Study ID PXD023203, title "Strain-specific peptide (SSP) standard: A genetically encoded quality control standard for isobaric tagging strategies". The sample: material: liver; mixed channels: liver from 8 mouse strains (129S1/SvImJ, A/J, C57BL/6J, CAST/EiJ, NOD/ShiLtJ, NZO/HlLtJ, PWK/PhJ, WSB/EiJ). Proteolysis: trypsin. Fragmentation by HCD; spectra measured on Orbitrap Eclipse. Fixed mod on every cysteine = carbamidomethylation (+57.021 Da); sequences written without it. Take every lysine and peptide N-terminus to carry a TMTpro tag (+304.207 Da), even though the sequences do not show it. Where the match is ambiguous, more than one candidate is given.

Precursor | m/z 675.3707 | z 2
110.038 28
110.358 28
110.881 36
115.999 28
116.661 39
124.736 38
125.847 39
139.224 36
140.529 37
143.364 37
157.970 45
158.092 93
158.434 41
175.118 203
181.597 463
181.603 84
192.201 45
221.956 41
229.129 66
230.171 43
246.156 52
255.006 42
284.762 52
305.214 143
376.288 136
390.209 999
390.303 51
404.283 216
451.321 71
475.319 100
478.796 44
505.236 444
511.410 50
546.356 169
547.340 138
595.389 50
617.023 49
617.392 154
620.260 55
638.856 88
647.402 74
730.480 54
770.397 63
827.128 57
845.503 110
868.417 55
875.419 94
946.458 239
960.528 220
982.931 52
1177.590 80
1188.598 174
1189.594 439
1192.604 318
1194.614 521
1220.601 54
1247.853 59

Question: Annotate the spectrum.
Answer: 175.118 = y1 +R; 246.156 = y2 +A; 390.209 = y4 +GS; 505.236 = y5 +D; 620.260 = y6 +D; 875.419 = y9 +AAL; 946.458 = y10 +A; 404.283 = b1 +V; 475.319 = b2 +A; 546.356 = b3 +A; 617.392 = b4 +A; 730.480 = b5 +L; 845.503 = b6 +D; 960.528 = b7 +D; 158.092 = y1-NH3; 229.129 = y2-NH3; 376.288 = a1; 305.214 = cleaved tag

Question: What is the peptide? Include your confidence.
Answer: {"VAAALDDGSAR": "99%"}

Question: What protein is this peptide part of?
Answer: Thymidine phosphorylase (Tymp, Q99N42), residues 316 to 326.

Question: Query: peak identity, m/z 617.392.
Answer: The peak at m/z 617.392 comes from b4, that is, the first 4 residues (VAAA), charge 1+.